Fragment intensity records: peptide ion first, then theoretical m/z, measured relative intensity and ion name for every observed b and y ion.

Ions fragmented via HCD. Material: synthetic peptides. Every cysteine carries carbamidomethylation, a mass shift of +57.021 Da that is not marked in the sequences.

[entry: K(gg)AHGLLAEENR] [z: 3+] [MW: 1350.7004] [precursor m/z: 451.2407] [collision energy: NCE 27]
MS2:
175.119|4% <y1+>
226.124|2% <b3++>
254.635|2% <b4++>
274.127|2% <y4++>
289.162|17% <y2+>
309.646|10% <y5++>
311.177|12% <b5++>
314.182|2% <b2+>
366.188|5% <y6++>
367.719|16% <b6++>
403.238|7% <b7++>
418.204|40% <y3+>
451.241|11% <b3+>
467.759|2% <b8++>
508.263|5% <b4+>
519.770|16% <y9++>
547.247|74% <y4+>
555.289|4% <y10++>
618.284|100% <y5+>
621.347|35% <b5+>
731.368|23% <y6+>
734.431|13% <b6+>
805.468|5% <b7+>
844.452|2% <y7+>
901.474|7% <y8+>
1038.533|1% <y9+>
END

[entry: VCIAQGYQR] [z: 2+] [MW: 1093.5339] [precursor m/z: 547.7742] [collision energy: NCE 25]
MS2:
175.119|5% <y1+>
260.106|100% <b2+>
303.178|5% <y2+>
373.190|28% <b3+>
418.225|4% <y7++>
444.228|11% <b4+>
466.241|4% <y3+>
498.240|36% <y8++>
523.262|34% <y4+>
572.286|4% <b5+>
651.321|30% <y5+>
722.358|76% <y6+>
835.442|84% <y7+>
995.473|7% <y8+>
END

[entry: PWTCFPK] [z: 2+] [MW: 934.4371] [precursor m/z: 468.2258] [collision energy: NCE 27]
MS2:
147.113|4% <y1+>
244.166|35% <y2+>
284.139|34% <b2+>
385.187|4% <b3+>
391.234|10% <y3+>
419.699|2% <y6++>
545.218|7% <b4+>
551.265|10% <y4+>
652.312|100% <y5+>
692.286|7% <b5+>
789.339|2% <b6+>
838.392|86% <y6+>
END

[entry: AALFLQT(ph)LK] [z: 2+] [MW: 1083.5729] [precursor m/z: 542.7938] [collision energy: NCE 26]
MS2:
143.081|19% <b2+>
147.113|4% <y1+>
256.166|37% <b3+>
260.197|4% <y2+>
341.680|1% <y5++>
403.234|10% <b4+>
415.215|5% <y6++>
441.211|5% <y3+>
471.757|25% <y7++>
507.275|2% <y8++>
516.318|3% <b5+>
569.269|15% <y4+>
644.377|1% <b6+>
682.354|75% <y5+>
829.422|100% <y6+>
942.506|33% <y7+>
1013.543|3% <y8+>
END

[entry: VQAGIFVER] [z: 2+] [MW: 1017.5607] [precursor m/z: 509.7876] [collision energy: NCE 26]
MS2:
175.119|2% <y1+>
228.134|40% <b2+>
299.171|8% <b3+>
304.162|2% <y2+>
356.193|2% <b4+>
403.230|3% <y3+>
460.253|6% <y8++>
469.277|2% <b5+>
550.298|17% <y4+>
663.382|4% <y5+>
720.404|24% <y6+>
791.441|100% <y7+>
919.500|4% <y8+>
END

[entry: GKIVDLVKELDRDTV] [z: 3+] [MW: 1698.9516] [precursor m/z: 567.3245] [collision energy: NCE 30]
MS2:
118.086|3% <y1+>
186.124|53% <b2+>
219.134|2% <y2+>
299.208|17% <b3+>
398.276|5% <b4+>
488.259|19% <y8++>
490.262|8% <y4+>
491.800|3% <b9++>
513.303|8% <b5+>
537.793|5% <y9++>
594.335|15% <y10++>
605.289|10% <y5+>
626.387|8% <b6+>
651.849|24% <y11++>
701.383|60% <y12++>
718.373|17% <y6+>
725.456|8% <b7+>
741.420|1% <b13++>
757.925|100% <y13++>
791.944|2% <b14++>
847.416|29% <y7+>
975.511|19% <y8+>
1074.579|4% <y9+>
1302.690|3% <y11+>
END

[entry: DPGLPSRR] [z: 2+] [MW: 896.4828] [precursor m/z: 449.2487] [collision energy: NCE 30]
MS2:
175.119|3% <y1+>
213.087|1% <b2+>
258.156|2% <y4++>
270.108|3% <b3+>
343.209|1% <y6++>
391.735|100% <y7++>
515.305|5% <y4+>
END

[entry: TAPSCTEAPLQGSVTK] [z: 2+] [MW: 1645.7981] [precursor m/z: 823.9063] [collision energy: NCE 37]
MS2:
147.113|9% <y1+>
173.092|9% <b2+>
248.160|26% <y2+>
270.145|2% <b3+>
347.229|7% <y3+>
415.243|3% <y8++>
434.261|10% <y4+>
450.761|1% <y9++>
491.282|36% <y5+>
517.208|1% <b5+>
618.255|5% <b6+>
619.341|20% <y6+>
732.425|7% <y7+>
737.864|5% <y14++>
829.478|100% <y8+>
900.515|42% <y9+>
1029.557|18% <y10+>
1130.605|20% <y11+>
1290.636|9% <y12+>
1377.668|13% <y13+>
1474.721|2% <y14+>
END

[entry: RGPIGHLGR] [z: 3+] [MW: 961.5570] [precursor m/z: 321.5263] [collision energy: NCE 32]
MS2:
175.119|60% <y1+>
214.130|100% <b2+>
232.140|43% <y2+>
241.645|22% <y4++>
270.156|3% <y5++>
311.183|14% <b3+>
345.224|100% <y3+>
424.267|14% <b4+>
481.288|71% <b5+>
482.283|35% <y4+>
539.305|35% <y5+>
618.347|5% <b6+>
652.389|5% <y6+>
END

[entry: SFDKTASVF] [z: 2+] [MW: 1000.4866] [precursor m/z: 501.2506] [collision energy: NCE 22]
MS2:
166.086|100% <y1+>
235.108|32% <b2+>
265.155|9% <y2+>
350.135|3% <b3+>
352.187|2% <y3+>
369.177|2% <b7++>
418.711|4% <b8++>
457.735|2% <y8++>
478.230|2% <b4+>
579.277|2% <b5+>
650.314|6% <b6+>
652.366|3% <y6+>
737.346|32% <b7+>
767.393|70% <y7+>
836.415|82% <b8+>
914.462|1% <y8+>
END

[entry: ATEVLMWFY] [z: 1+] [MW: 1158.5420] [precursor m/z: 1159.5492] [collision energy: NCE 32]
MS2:
173.092|17% <b2+>
182.081|2% <y1+>
302.135|73% <b3+>
329.150|20% <y2+>
401.203|100% <b4+>
514.287|40% <b5+>
515.229|3% <y3+>
645.328|9% <b6+>
831.407|10% <b7+>
978.475|5% <b8+>
END

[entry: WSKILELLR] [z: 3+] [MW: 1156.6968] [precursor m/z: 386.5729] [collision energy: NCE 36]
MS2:
175.119|97% <y1+>
274.119|4% <b2+>
288.203|51% <y2+>
401.287|77% <y3+>
402.214|2% <b3+>
515.298|7% <b4+>
530.330|81% <y4+>
643.414|100% <y5+>
756.498|74% <y6+>
END

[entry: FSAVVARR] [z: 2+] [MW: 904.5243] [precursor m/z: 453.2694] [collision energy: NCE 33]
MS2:
175.119|100% <y1+>
235.108|24% <b2+>
251.166|4% <y4++>
300.701|9% <y5++>
306.145|14% <b3+>
331.220|4% <y2+>
336.219|20% <y6++>
379.735|39% <y7++>
402.257|17% <y3+>
405.213|10% <b4+>
501.326|29% <y4+>
600.394|14% <y5+>
671.431|20% <y6+>
731.420|17% <b7+>
758.463|22% <y7+>
END